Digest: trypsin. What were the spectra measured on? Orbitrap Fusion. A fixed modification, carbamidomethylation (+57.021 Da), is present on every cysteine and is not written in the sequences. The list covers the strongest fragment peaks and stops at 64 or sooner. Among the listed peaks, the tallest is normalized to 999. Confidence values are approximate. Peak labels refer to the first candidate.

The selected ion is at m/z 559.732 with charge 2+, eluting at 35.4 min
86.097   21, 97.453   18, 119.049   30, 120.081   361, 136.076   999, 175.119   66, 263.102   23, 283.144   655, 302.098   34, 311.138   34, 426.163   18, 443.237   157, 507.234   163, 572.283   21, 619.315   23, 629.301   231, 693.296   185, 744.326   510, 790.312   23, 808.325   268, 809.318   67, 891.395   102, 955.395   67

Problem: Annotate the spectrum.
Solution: 175.119: y1 +R, 507.234: y4 +GQM[Oxidation], 693.296: y6 +GE, 808.325: y7 +D, 955.395: y8 +F, 311.138: b2 +YF, 426.163: b3 +D, 443.237: y4-CH4SO, 629.301: y6-CH4SO, 744.326: y7-CH4SO, 790.312: y7-H2O, 891.395: y8-CH4SO, 283.144: a2, 263.102: int(FD), 302.098: int(DGE), 120.081: Imm-F, 136.076: Imm-Y

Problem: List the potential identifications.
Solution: YFDGEGQM[Oxidation]R
Assignment confidence: 99%

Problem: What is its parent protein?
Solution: Glutaredoxin-dependent peroxiredoxin (CHLRE_01g014350v5, A8HPG8), residues 48 to 56.

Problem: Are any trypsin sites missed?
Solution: Zero.